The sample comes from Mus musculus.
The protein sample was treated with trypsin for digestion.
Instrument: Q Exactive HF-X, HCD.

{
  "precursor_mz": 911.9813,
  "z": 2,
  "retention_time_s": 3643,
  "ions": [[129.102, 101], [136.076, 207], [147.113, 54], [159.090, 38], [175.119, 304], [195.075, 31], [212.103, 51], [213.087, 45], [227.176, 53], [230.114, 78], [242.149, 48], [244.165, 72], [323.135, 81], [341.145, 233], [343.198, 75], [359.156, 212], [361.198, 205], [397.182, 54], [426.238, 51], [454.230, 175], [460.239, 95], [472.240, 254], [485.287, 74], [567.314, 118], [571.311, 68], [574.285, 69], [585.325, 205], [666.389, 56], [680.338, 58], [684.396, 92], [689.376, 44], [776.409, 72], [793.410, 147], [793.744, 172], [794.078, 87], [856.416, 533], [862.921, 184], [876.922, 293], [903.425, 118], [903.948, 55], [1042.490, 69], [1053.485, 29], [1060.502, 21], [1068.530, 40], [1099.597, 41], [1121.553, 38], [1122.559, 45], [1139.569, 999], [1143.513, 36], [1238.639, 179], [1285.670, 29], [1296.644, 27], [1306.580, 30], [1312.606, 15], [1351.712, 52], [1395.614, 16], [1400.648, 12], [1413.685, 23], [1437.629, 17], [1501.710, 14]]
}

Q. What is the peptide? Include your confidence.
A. ETQLLVPSVPGQNPESK [secure, 99%]

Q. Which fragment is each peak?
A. y1 (147.113), y4 (460.239), y5 (574.285), y8 (856.416), y11 (1139.569), y12 (1238.639), y13 (1351.712), b3 (359.156), b4 (472.240), b5 (585.325), b6 (684.396), y1-H2O (129.102), y11-H2O (1121.553), b2-H2O (213.087), b3-H2O (341.145), b4-H2O (454.230), b5-H2O (567.314), b6-H2O (666.389), int. NP (212.103), int. LL (227.176), int. TQ (230.114), int. QL (242.149), int. TQL (343.198), int. PGQN (397.182), y11-H2O 13C (1122.559)